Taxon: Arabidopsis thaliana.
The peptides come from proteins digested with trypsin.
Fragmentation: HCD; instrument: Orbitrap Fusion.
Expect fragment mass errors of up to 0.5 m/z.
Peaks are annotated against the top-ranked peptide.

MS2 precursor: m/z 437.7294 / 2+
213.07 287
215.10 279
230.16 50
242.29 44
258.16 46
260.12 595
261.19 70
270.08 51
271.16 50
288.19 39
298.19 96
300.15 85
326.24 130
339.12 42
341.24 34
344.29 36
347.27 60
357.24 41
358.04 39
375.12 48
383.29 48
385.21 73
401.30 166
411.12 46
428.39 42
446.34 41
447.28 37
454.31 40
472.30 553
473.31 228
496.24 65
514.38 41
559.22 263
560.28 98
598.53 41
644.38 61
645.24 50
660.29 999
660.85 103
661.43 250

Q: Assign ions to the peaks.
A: 260.12 is y2 | 375.12 is y3 | 472.30 is y4 | 559.22 is y5 | 660.29 is y6 | 215.10 is b2 | 357.24 is y3-H2O | 298.19 is b3-H2O | 385.21 is b4-H2O | 288.19 is a3 | 473.31 is y4 M+1 | 560.28 is y5 M+1

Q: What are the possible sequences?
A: DVTSPDLK (confidence 99%)